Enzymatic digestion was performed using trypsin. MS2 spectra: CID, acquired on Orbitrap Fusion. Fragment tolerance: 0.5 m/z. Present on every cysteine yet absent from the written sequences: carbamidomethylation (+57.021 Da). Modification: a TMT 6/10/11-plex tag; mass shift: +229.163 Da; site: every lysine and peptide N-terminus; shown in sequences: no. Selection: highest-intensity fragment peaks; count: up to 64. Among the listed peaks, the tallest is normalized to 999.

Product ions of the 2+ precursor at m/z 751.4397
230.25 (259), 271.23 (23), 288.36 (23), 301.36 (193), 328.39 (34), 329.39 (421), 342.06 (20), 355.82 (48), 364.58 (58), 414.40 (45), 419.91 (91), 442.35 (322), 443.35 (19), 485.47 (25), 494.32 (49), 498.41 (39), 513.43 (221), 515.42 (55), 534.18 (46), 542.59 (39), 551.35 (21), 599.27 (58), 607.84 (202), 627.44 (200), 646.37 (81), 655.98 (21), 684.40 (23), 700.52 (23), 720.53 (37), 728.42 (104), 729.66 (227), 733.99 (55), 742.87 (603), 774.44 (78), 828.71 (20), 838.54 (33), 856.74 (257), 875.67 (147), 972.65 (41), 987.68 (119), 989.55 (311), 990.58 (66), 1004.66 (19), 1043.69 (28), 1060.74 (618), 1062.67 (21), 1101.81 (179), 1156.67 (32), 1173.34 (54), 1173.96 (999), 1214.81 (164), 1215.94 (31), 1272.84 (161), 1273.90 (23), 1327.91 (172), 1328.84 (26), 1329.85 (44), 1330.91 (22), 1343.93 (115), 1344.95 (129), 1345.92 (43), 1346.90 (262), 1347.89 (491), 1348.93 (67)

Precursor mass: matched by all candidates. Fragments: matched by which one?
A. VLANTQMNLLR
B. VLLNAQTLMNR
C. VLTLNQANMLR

Candidate A. Matching the b and y ions to the spectrum gives 18 for A, 6 for B and 8 for C.

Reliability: almost certain
Matched peaks:
  271.23 y2-NH3
  288.36 y2
  301.36 a1
  329.39 b1
  414.40 a2
  442.35 b2
  443.35 b2 iso1
  485.47 a3
  498.41 y4-NH3
  513.43 b3
  515.42 y4
  627.44 b4
  646.37 y5
  700.52 a5
  728.42 b5
  742.87 prec-H2O++
  774.44 y6
  828.71 a6
  838.54 b6-H2O
  856.74 b6
  875.67 y7
  972.65 y8-NH3
  987.68 b7
  989.55 y8
  990.58 y8 iso1
  1043.69 y9-NH3
  1060.74 y9
  1101.81 b8
  1156.67 y10-NH3
  1173.96 y10
  1214.81 b9
  1215.94 b9 iso1
  1327.91 b10
  1328.84 b10 iso1